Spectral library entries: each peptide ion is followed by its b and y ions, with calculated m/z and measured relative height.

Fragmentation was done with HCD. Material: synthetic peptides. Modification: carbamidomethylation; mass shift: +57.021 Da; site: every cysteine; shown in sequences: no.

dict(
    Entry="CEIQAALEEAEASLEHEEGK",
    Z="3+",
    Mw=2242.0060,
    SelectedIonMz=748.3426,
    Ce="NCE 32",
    m_z=np.array([147.11, 204.13, 290.08, 403.16, 599.28, 673.30, 729.32, 786.38, 821.38, 856.90, 891.40, 928.44, 977.47, 999.47, 1128.52, 1199.55, 1328.60, 1457.64]),
    h=np.array([38, 30, 100, 24, 36, 26, 25, 24, 19, 23, 24, 65, 22, 46, 23, 39, 19, 20]),
    assignment=["y1", "y2", "b2", "b3", "y5", "b6", "y13 2+", "b7", "y15 2+", "y16 2+", "b16 2+", "y8", "y18 2+", "y9", "y10", "y11", "y12", "y13"]
)

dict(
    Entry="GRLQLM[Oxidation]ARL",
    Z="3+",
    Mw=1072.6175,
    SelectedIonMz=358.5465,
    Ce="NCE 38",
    m_z=np.array([132.10, 214.13, 288.20, 310.18, 327.21, 359.24, 455.27, 506.28, 568.36]),
    h=np.array([5, 100, 14, 14, 45, 78, 82, 24, 9]),
    assignment=["y1", "b2", "y2", "y5 2+", "b3", "y3", "b4", "y4", "b5"]
)

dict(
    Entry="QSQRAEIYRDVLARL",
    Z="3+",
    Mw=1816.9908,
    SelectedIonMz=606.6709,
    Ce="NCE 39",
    m_z=np.array([132.10, 216.10, 288.20, 350.67, 359.24, 421.76, 472.32, 500.26, 503.30, 559.84, 566.80, 571.39, 624.31, 659.88, 673.84, 686.42, 700.34, 730.39, 765.90, 813.42]),
    h=np.array([84, 49, 12, 11, 50, 16, 50, 14, 91, 66, 29, 56, 100, 75, 44, 65, 94, 57, 39, 30]),
    assignment=["y1", "b2", "y2", "b6 2+", "y3", "y7 2+", "y4", "b4", "y8 2+", "y9 2+", "b9 2+", "y5", "b10 2+", "y11 2+", "b11 2+", "y6", "b6", "b12 2+", "b13 2+", "b7"]
)